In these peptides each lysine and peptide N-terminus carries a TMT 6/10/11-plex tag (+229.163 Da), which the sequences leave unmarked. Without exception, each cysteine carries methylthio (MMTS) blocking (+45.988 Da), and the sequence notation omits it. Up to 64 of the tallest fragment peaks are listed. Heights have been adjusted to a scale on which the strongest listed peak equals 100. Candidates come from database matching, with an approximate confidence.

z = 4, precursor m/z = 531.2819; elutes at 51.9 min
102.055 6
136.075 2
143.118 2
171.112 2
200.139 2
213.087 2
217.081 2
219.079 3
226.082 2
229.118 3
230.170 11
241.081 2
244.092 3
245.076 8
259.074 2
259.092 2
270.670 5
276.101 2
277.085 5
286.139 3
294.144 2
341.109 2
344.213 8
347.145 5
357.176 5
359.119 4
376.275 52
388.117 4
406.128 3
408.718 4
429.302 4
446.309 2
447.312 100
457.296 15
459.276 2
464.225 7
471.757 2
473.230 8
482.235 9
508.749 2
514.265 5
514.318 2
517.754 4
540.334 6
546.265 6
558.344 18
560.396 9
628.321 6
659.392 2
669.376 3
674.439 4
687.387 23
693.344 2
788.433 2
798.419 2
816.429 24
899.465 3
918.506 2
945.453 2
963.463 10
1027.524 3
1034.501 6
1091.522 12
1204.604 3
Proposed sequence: NLTEEM[Oxidation]AGLDENIAK
Match probability: 0.99
Cleavages seen: 13 of 14 | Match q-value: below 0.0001
Labelled peaks:
102.055 6 Imm-E
136.075 2 none
143.118 2 GL-CO internal
171.112 2 GL internal
200.139 2 none
213.087 2 none
217.081 2 DE-CO internal
219.079 3 M[Oxidation]A internal
226.082 2 EN-H2O internal
229.118 3 LD internal
230.170 11 intact tag
241.081 2 EE-H2O internal
244.092 3 EN internal
245.076 8 DE internal
259.074 2 EM[Oxidation]-H2O internal
259.092 2 EE internal
270.670 5 none
276.101 2 M[Oxidation]AG internal
277.085 5 EM[Oxidation] internal
286.139 3 GLD internal
294.144 2 none
341.109 2 DEN-H2O internal
344.213 8 b1+
347.145 5 none
357.176 5 ENI internal
359.119 4 DEN internal
376.275 52 y1+
388.117 4 EEM[Oxidation]-H2O internal
406.128 3 EEM[Oxidation] internal
408.718 4 none
429.302 4 a2+
446.309 2 none
447.312 100 y2+
457.296 15 b2+
459.276 2 none
464.225 7 none
471.757 2 none
473.230 8 none
482.235 9 none
508.749 2 none
514.265 5 none
514.318 2 none
517.754 4 none
540.334 6 b3-H2O+
546.265 6 none
558.344 18 b3+
560.396 9 y3+
628.321 6 none
659.392 2 a4+
669.376 3 b4-H2O+
674.439 4 y4+
687.387 23 b4+
693.344 2 none
788.433 2 a5+
798.419 2 b5-H2O+
816.429 24 b5+
899.465 3 b6-CH4SO+
918.506 2 y6+
945.453 2 b6-H2O+
963.463 10 b6+
1027.524 3 b8-CH4SO+
1034.501 6 b7+
1091.522 12 b8+
1204.604 3 b9+

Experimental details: Sample organism: Mus musculus. Sample conditions: strain: C57BL/6J; material: quadriceps muscle; extract: TiO2 phosphopeptide enrichment (acetyl-lysine flow-through); sex: female; mixed groups: young, aged, aged + Corylin, pooled reference. For digestion, trypsin was used. Instrument = Orbitrap Fusion Lumos.